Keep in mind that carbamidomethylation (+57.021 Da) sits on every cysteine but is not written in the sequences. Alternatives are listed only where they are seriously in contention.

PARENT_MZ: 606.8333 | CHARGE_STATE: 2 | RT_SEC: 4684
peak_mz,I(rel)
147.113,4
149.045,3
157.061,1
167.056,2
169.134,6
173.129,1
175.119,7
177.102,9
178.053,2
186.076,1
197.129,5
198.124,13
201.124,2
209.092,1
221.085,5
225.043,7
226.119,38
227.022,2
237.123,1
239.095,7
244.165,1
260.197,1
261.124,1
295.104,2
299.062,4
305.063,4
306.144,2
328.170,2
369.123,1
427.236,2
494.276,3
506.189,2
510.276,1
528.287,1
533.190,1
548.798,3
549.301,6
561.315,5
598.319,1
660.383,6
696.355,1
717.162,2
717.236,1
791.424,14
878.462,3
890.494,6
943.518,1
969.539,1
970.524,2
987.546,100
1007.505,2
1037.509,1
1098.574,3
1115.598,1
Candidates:
1) PQPVMVTWVR	99%
Modified residues: none; Bonds covered: 7 of 9; Protein match: Cell adhesion molecule 1 (Cadm1, Q8R5M8); Position in protein: 276-285; Organism: Mus musculus; Residues whose order the peaks leave open: T7-V9
Peak assignments: 175.119 y1+ +R, 561.315 y4+ +TWV, 660.383 y5+ +V, 791.424 y6+ +M, 890.494 y7+ +V, 987.546 y8+ +P, 494.276 y8++, 1115.598 y9+ +Q, 226.119 b2+ +PQ, 969.539 y8-H2O+, 970.524 y8-NH3+, 1098.574 y9-NH3+, 549.301 y9-H2O++, 209.092 b2-NH3+, 306.144 b3-NH3+, 198.124 a2+, 598.319 prec-NH3++, 169.134 internal-PV-CO, 173.129 internal-VT-CO, 197.129 internal-PV, 201.124 internal-VT, 328.170 internal-PVM, 427.236 internal-PVMV, 528.287 internal-PVMVT

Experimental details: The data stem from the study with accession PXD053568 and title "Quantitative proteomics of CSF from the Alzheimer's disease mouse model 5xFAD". The material is from Mus musculus. Experimental condition: material: cerebrospinal fluid. Digestion was done with trypsin. Spectra were acquired by HCD fragmentation; the instrument was Q Exactive HF.